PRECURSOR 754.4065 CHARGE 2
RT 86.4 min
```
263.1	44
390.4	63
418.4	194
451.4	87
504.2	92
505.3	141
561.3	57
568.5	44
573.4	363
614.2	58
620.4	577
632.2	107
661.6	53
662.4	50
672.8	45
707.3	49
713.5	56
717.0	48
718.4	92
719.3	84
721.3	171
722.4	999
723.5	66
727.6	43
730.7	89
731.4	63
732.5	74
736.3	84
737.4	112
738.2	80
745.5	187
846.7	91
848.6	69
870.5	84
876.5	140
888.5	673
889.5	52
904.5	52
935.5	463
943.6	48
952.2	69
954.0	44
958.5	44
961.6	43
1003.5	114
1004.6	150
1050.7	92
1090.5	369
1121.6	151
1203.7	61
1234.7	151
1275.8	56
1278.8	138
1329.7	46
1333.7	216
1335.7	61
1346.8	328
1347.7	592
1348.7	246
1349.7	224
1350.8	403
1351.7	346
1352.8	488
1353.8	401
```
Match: (tmtpro)-LSDEGEWLVR - 0.99
PTMs: a TMTpro tag on the N-terminus; Calculated mass: 1506.8003 Da; Mass error: -1.2 ppm; Bonds covered: 7 of 9; Source protein: DNA polymerase subunit gamma-1 (POLG, P54098); Location: 997-1006; Residues the ladder does not order: E4-E6
Ion assignments: {"a1": 390.4, "b1": 418.4, "b2": 505.3, "y4": 573.4, "b3": 620.4, "precursor-H2O^2": 745.5, "y7-H2O": 870.5, "y7": 888.5, "y7 M+1": 889.5, "b6": 935.5, "y8": 1003.5, "y9": 1090.5, "b7": 1121.6, "b8": 1234.7, "b9": 1333.7}

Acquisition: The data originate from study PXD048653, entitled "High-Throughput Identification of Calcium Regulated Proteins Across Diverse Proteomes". Source species: Homo sapiens. Proteolysis was carried out with trypsin. Recorded with CID fragmentation (instrument: Orbitrap Eclipse). The fragment scans are low resolution (about ±0.5 m/z).